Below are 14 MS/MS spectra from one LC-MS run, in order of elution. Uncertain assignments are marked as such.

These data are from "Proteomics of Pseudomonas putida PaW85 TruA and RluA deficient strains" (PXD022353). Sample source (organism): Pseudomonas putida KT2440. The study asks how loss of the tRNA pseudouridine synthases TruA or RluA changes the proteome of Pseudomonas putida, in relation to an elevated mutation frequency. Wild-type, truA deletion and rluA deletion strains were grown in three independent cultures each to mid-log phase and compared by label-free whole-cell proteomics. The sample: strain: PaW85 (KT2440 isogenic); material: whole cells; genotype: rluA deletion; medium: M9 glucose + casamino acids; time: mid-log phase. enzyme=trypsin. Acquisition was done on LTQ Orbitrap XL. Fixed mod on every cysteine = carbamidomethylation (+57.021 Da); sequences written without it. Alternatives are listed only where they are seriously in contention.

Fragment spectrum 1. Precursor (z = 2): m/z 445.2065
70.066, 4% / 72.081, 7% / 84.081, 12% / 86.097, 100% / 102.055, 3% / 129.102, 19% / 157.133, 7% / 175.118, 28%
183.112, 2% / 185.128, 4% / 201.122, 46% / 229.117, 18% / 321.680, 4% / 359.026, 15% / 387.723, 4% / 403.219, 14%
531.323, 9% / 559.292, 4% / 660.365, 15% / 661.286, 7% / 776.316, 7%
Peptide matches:
1. LDEEPMR (0.50)
Precursor neutral mass: 888.398 Da
Assignments: 86.097 [imm(L/I)], 201.122 [a2], 175.118 [y1], 229.117 [b2], 403.219 [y3], 661.286 [y5], 776.316 [y6], 70.066 [imm(P)], 102.055 [imm(E)]

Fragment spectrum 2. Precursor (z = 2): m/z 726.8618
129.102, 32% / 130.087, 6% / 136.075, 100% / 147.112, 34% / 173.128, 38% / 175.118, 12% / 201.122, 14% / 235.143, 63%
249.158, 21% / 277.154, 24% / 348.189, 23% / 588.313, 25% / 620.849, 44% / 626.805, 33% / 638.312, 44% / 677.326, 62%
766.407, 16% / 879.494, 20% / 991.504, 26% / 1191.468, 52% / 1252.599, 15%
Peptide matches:
1. VTDEELKAQYEK (0.98)
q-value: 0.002; Species: Pseudomonas putida; Precursor neutral mass: 1451.709 Da
Assignments: 136.075 [imm(Y)], 677.326 [y11^2], 638.312 [y5], 173.128 [a2], 147.112 [y1], 626.805 [y10^2], 129.102 [y1-H2O], 991.504 [y8-NH3], 879.494 [y7], 766.407 [y6], 1252.599 [y10], 201.122 [b2], 130.087 [y1-NH3]

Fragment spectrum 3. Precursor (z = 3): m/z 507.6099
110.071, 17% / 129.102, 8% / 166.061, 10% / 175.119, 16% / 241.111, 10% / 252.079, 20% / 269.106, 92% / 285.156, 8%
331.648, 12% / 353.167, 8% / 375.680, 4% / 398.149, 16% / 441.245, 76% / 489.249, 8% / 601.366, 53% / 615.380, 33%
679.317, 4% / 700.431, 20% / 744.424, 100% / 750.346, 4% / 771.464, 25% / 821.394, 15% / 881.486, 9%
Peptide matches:
1. GTHTPNAAAVGQVVAK (0.65)
2. GTHTPNAAAVNAVVAK (0.25)
Different peptides fit this precursor.
Precursor neutral mass: 1519.808 Da
Assignments, taking the likeliest candidate: 601.366 [y6], 771.464 [y8], 700.431 [y7], 110.071 [imm(H)], 821.394 [b9], 331.648 [b7-NH3^2], 489.249 [b11^2], 285.156 [internal VGQ], 129.102 [y1-H2O], 679.317 [b7], 750.346 [b8], 375.680 [b8^2]

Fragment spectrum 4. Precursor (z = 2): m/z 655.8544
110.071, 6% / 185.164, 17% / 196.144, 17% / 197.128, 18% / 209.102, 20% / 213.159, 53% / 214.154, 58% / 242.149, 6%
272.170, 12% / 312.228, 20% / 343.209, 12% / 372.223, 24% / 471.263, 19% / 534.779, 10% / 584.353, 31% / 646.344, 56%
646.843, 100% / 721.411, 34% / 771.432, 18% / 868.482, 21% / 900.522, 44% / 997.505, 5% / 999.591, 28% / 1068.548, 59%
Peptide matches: not identified
Precursor neutral mass: 1309.694 Da

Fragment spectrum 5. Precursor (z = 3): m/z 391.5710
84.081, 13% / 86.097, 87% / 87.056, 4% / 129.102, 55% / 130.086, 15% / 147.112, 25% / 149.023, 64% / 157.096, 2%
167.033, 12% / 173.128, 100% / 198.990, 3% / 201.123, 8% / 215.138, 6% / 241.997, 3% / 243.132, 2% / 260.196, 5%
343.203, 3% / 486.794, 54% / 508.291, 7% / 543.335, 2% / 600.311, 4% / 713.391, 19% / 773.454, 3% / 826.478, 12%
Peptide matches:
1. SLSLRDQLLK (0.85)
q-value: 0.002; Species: Pseudomonas putida; Precursor neutral mass: 1171.691 Da
Assignments: 173.128 [a2], 86.097 [imm(L/I)], 129.102 [y1-H2O], 486.794 [y8^2], 147.112 [y1], 130.086 [y1-NH3], 84.081 [imm(K-NH3)], 201.123 [b2], 260.196 [y2], 543.335 [y9^2]

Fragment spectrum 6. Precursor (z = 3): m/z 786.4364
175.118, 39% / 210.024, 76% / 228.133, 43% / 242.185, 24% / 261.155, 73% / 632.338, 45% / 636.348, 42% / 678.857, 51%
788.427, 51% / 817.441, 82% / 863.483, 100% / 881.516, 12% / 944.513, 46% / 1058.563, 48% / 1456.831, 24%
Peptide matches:
1. IKAGFDPTAPDLHLGHTVLINK (0.60)
Precursor neutral mass: 2356.287 Da
Assignments: 863.483 [y16^2], 261.155 [y2], 1058.563 [y20^2], 632.338 [b6], 228.133 [internal IN], 1456.831 [y13], 242.185 [b2], 881.516 [y8]

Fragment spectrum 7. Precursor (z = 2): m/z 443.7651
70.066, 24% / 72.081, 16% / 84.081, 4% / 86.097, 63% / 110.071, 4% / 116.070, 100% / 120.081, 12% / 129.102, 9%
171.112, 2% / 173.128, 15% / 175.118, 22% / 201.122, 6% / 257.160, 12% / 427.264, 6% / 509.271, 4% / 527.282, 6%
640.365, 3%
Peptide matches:
1. TVGSTVLIP (0.35)
2. TVGSTVLLP (0.10)
The I/L forms fit the peaks equally well.
Precursor neutral mass: 885.516 Da
Assignments, taking the likeliest candidate: 116.070 [y1], 86.097 [imm(L/I)], 70.066 [imm(P)], 72.081 [imm(V)], 173.128 [a2], 201.122 [b2], 527.282 [b6-H2O], 640.365 [b7-H2O]

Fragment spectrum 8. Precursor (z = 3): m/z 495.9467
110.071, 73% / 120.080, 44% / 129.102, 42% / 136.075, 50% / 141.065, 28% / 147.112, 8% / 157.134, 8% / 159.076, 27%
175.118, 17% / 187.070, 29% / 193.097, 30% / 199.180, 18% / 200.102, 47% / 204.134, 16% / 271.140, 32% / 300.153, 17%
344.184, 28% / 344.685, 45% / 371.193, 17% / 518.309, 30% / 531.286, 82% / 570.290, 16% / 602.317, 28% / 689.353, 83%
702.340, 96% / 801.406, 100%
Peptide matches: no peptide assigned
Precursor neutral mass: 1484.818 Da

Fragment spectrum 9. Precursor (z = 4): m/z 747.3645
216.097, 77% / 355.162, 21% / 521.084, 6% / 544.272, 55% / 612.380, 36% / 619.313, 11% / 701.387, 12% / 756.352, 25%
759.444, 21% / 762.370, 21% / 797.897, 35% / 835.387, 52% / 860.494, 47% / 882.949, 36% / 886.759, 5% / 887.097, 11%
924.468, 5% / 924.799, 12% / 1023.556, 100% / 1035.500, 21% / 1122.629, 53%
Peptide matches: none found
Precursor neutral mass: 2985.429 Da

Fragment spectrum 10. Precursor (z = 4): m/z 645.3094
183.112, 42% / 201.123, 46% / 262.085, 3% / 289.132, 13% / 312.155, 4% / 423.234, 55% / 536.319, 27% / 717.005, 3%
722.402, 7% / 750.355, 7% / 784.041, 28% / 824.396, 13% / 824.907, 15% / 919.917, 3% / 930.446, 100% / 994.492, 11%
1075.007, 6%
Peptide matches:
1. EVTTCKPDYYRWEQWLFTR (0.90)
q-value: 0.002; Species: Pseudomonas putida; Precursor neutral mass: 2577.208 Da
Assignments: 930.446 [y13^2], 423.234 [y3], 201.123 [a2], 784.041 [y17^3], 536.319 [y4], 289.132 [internal CK], 994.492 [y14^2], 722.402 [y5], 750.355 [y16^3], 312.155 [b3-H2O], 262.085 [internal TC], 919.917 [b14-H2O^2]

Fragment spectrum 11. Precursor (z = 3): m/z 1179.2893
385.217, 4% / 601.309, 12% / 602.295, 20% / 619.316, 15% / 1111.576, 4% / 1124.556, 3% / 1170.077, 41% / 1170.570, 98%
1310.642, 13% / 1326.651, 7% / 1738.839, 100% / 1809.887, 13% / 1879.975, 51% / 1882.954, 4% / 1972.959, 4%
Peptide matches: not identified
Precursor neutral mass: 3534.846 Da

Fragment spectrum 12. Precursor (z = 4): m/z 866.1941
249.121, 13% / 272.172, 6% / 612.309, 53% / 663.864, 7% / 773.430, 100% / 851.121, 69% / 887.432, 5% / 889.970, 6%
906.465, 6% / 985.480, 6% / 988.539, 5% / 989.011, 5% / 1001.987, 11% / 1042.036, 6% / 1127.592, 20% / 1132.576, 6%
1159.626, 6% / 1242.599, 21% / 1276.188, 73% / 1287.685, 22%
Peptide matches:
1. FTDETFGLPTVTDILQELDKPGRDPRPEFK (0.60)
Precursor neutral mass: 3460.747 Da
Assignments: 773.430 [y6], 1276.188 [y22^2], 851.121 [y22^3], 1127.592 [y19^2], 249.121 [b2], 663.864 [y11^2], 1132.576 [b20^2], 906.465 [y15^2]

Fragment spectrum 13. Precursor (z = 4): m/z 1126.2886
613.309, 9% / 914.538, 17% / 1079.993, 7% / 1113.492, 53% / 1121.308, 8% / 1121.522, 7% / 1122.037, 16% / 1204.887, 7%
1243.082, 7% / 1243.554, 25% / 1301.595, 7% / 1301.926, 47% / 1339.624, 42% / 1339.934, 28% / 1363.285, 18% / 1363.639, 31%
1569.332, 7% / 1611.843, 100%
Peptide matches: unassigned
Precursor neutral mass: 4501.125 Da

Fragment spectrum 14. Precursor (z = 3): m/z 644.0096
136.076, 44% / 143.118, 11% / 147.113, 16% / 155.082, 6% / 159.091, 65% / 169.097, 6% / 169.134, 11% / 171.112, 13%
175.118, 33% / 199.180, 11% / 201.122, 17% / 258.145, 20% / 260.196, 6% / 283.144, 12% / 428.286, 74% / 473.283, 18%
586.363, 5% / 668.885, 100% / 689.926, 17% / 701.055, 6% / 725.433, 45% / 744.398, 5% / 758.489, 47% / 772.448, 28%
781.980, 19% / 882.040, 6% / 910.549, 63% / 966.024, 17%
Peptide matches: no reliable match
Precursor neutral mass: 1929.007 Da